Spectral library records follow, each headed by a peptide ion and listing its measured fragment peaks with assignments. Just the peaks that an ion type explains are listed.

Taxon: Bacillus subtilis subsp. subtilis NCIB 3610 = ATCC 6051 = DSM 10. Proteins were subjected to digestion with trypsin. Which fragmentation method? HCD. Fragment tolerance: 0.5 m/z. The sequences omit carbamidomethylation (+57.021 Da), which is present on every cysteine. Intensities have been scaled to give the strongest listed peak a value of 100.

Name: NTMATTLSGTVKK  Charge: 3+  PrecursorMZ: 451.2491
	mz:1005.58 intensity:11 ion:y10
	mz:935.56 intensity:11 ion:y9 iso1
	mz:934.48 intensity:16 ion:y9
	mz:833.38 intensity:20 ion:y8
	mz:732.36 intensity:28 ion:y7
	mz:619.31 intensity:100 ion:y6 or y12^2
	mz:602.27 intensity:22 ion:b6-18 or y6-17
	mz:569.29 intensity:23 ion:y11^2
	mz:533.21 intensity:15 ion:y5 iso1
	mz:532.21 intensity:36 ion:y5
	mz:503.23 intensity:19 ion:y10^2
	mz:468.06 intensity:33 ion:y9^2
	mz:417.25 intensity:21 ion:y8^2
	mz:374.24 intensity:12 ion:y3
	mz:366.95 intensity:11 ion:y7^2 or b7^2
	mz:310.51 intensity:25 ion:b6^2 or y6^2
	mz:275.29 intensity:30 ion:y2
	mz:216.16 intensity:25 ion:b2
Chance of being right: 0.99

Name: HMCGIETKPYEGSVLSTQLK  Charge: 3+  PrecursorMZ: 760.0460
	mz:1061.56 intensity:28 ion:y10
	mz:957.37 intensity:27 ion:b8
	mz:933.48 intensity:23 ion:y9 iso1
	mz:932.45 intensity:43 ion:y9
	mz:829.26 intensity:32 ion:b7
	mz:811.20 intensity:21 ion:b7-18
	mz:746.22 intensity:23 ion:b13^2
	mz:729.20 intensity:21 ion:b6 iso1
	mz:728.18 intensity:53 ion:b6
	mz:690.38 intensity:17 ion:y6 iso1
	mz:689.30 intensity:36 ion:y6
	mz:661.51 intensity:27 ion:y12^2
	mz:599.22 intensity:40 ion:b5
	mz:576.26 intensity:39 ion:y5
	mz:571.15 intensity:24 ion:a5
	mz:489.23 intensity:20 ion:y4
	mz:486.09 intensity:23 ion:b4
	mz:371.16 intensity:16 ion:y3-17
	mz:269.09 intensity:100 ion:b2
	mz:260.13 intensity:30 ion:y2
Chance of being right: 0.99

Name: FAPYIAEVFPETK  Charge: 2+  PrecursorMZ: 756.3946
	mz:1196.60 intensity:31 ion:y10
	mz:1034.50 intensity:22 ion:y9 iso1
	mz:1033.47 intensity:69 ion:y9
	mz:921.43 intensity:25 ion:y8 iso1
	mz:920.41 intensity:92 ion:y8
	mz:849.35 intensity:34 ion:y7
	mz:720.26 intensity:24 ion:y6
	mz:647.42 intensity:64 ion:y11^2
	mz:621.23 intensity:54 ion:y5
	mz:592.23 intensity:16 ion:b5
	mz:574.24 intensity:21 ion:b5-18
	mz:475.08 intensity:21 ion:y4 iso1
	mz:474.16 intensity:100 ion:y4
	mz:248.17 intensity:28 ion:y2
	mz:219.10 intensity:18 ion:b2
	mz:201.15 intensity:27 ion:b2-18
Chance of being right: 0.99